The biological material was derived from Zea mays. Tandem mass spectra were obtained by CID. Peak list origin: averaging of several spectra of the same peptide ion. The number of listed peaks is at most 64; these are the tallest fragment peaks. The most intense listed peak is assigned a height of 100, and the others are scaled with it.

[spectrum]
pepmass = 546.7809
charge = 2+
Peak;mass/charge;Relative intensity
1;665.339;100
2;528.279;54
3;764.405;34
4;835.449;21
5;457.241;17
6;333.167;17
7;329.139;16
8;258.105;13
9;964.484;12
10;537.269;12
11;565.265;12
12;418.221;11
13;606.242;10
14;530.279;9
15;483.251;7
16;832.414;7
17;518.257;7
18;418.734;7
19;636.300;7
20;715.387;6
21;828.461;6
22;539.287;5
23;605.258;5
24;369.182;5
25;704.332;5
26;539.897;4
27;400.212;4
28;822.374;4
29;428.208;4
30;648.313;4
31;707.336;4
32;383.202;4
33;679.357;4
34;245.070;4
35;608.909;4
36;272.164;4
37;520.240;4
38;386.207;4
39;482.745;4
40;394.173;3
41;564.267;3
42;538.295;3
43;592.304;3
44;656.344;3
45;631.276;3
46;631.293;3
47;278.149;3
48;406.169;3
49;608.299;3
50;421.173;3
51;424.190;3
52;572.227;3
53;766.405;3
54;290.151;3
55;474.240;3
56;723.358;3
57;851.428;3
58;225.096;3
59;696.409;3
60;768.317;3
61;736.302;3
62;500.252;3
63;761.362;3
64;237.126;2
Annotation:
  272.16 y2
  386.21 y3
  457.24 y4
  528.28 y5
  665.34 y6
  333.17 y6++
  764.41 y7
  835.45 y8
  418.22 y8++
  964.48 y9
  482.75 y9++
  518.26 y10++
  258.11 b3
  329.14 b4
  428.21 b5
  565.27 b6
  636.30 b7
  707.34 b8
  369.18 y3-NH3
  648.31 y6-NH3
  474.24 y9-NH3++
  400.21 a5
  537.27 a6
  608.30 a7
  394.17 int. HAAN
ID: GAEAVHAANPR (prob. 99%)
Mods: none; Monoisotopic mass: 1091.5472 Da; Intensity explained: 70%; Residues whose order the peaks leave open: P10-R11